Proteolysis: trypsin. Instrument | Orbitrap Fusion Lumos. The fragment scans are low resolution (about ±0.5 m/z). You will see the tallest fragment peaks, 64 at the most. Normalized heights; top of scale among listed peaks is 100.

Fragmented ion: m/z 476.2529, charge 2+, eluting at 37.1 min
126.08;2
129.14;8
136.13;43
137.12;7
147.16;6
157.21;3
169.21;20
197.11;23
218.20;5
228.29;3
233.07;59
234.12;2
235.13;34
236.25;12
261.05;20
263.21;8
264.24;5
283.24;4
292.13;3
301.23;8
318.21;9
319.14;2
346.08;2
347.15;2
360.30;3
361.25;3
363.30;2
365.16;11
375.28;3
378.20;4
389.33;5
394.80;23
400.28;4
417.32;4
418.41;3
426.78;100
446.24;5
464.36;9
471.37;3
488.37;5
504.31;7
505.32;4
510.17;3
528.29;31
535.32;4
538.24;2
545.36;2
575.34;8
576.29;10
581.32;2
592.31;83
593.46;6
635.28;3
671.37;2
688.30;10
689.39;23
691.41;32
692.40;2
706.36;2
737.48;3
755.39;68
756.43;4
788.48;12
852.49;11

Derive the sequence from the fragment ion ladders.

The precursor has m/z 476.2529 and charge 2+, which gives a neutral mass of 950.491 Da.

Reading from the C-terminal end, the y series starts at water plus a proton (19.018):
y1 147.16: +128.14 = K/Q
y2 218.20: +71.04 = A
y3 365.16: +146.96 = possibly F, or M(+15.99)
y4 464.36: +99.20 = V
y5 535.32: +70.96 = A
y6 592.31: +56.99 = G
y7 755.39: +163.08 = Y
y8 852.49: +97.10 = P
Mass difference, last y ion to MH+: 99.01 = V

b fragments, read from the N-terminus, starting with one proton (1.007):
b2 197.11: +196.10 = a gap (could be P + V, in either order)
b3 360.30: +163.19 = Y
b4 417.32: +57.02 = G
b5 488.37: +71.05 = A

Reading, N- to C-terminus: VPYGAV[gap 146.96]A(K/Q) (unresolved stretches are given as masses).

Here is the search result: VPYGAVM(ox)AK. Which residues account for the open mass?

146.96 Da is M(ox), whose residues add up to 147.035.
Peptide mass: 950.490 Da (calculated).

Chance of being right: 99%
Annotated peaks: {"129.14": "y1-H2O", "136.13": "immonium Y", "147.16": "y1", "169.21": "a2", "197.11": "b2", "218.20": "y2", "233.07": "y4 2+", "360.30": "b3", "365.16": "y3", "378.20": "y7 2+", "417.32": "b4", "426.78": "y8 2+", "446.24": "y4-H2O", "464.36": "y4", "488.37": "b5", "535.32": "y5", "575.34": "y6-NH3", "592.31": "y6", "593.46": "y6 isotope", "755.39": "y7", "756.43": "y7 isotope", "852.49": "y8"}